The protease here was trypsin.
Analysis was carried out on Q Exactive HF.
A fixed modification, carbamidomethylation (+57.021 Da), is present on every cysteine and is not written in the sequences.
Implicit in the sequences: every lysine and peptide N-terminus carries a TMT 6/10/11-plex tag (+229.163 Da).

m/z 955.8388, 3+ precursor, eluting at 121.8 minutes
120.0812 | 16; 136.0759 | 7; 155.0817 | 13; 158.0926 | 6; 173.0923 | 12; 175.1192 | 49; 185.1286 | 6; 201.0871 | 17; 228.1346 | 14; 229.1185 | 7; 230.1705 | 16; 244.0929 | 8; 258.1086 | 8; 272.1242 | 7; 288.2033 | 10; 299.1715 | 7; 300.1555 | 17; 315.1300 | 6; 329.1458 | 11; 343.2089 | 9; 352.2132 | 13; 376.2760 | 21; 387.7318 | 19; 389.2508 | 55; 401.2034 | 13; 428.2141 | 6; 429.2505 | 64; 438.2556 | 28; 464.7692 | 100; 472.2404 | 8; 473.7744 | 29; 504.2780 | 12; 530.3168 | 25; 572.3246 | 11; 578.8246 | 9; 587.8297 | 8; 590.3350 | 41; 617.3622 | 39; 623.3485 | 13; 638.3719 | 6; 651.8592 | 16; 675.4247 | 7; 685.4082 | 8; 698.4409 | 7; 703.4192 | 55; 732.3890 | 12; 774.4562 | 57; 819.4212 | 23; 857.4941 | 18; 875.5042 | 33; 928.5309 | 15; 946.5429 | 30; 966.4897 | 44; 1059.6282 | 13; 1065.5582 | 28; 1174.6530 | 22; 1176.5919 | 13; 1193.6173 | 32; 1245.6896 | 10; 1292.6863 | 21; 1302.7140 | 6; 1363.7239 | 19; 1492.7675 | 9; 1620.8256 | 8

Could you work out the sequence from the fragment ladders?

Given a precursor m/z of 955.8388 and a charge of 3+, the neutral mass equals 2864.495 Da.

y series, read from the C-terminus, starting from water plus a proton (19.018):
y1 175.1192: +156.1014 = R
y2 288.2033: +113.0841 = L/I
y3 389.2508: +101.0475 = T
y4 504.2780: +115.0272 = D
y5 617.3622: +113.0842 = L/I
y6 732.3890: +115.0268 = D
y7 819.4212: +87.0322 = S
y8 966.4897: +147.0685 = F
y9 1065.5582: +99.0685 = V
y10 1193.6173: +128.0591 = Q
y11 1292.6863: +99.0690 = V
y12 1363.7239: +71.0376 = A
y13 1492.7675: +129.0436 = E
y ion 1620.8256: +128.0581 = a mass that would fit Q, or A + G
MH+ - last y ion: 1244.68 = a gap that this step does not resolve

Stepping through the b ions from the N-terminus, beginning from a proton (1.007):
b ion 590.3350: +589.3277 = a gap that this step does not resolve
b ion 703.4192: +113.0842 = L/I
b ion 774.4562: +71.0370 = A
b ion 875.5042: +101.0480 = T
b ion 946.5429: +71.0387 = A
b ion 1059.6282: +113.0853 = L/I
b ion 1174.6530: +115.0248 = D
b ion 1245.6896: +71.0366 = A
b ion 1302.7140: +57.0244 = G

Between the cleavages of b 1302.7140 and y 1492.7675, by the precursor mass: 71.03 = A

What the steps support is [589.3277 Da]LATALDAGAEAVQVFSDLDTLR; they leave the rest open. Mass does not tell L from I, so L stands for either.

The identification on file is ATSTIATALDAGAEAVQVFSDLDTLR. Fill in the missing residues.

(tmt)-ATST weighs 589.327, for the gap of 589.3277.
Total: 2864.497 Da calculated, 2864.495 Da from the precursor.

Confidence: 99%
What each peak is: 120.0812 is imm. F, 155.0817 is internal AT-H2O, 158.0926 is y1-NH3, 173.0923 is internal AT, 175.1192 is y1, 185.1286 is internal IA, 201.0871 is internal AE, 228.1346 is internal VQ, 229.1185 is internal LD, 230.1705 is tag ion, 244.0929 is internal DAG, 258.1086 is internal GAE, 272.1242 is internal AEA, 288.2033 is y2, 299.1715 is internal AVQ, 300.1555 is internal ALD, 315.1300 is internal DAGA, 329.1458 is internal AGAE, 389.2508 is y3, 401.2034 is internal TALD, 428.2141 is internal EAVQ, 504.2780 is y4, 572.3246 is b4-H2O, 590.3350 is b4, 617.3622 is y5, 675.4247 is a5, 685.4082 is b5-H2O, 703.4192 is b5, 732.3890 is y6, 774.4562 is b6, 819.4212 is y7, 857.4941 is b7-H2O, 875.5042 is b7, 928.5309 is b8-H2O, 946.5429 is b8, 966.4897 is y8, 1059.6282 is b9, 1065.5582 is y9, 1174.6530 is b10, 1176.5919 is y10-NH3, 1193.6173 is y10, 1245.6896 is b11, 1292.6863 is y11, 1302.7140 is b12, 1363.7239 is y12, 1492.7675 is y13, 1620.8256 is y15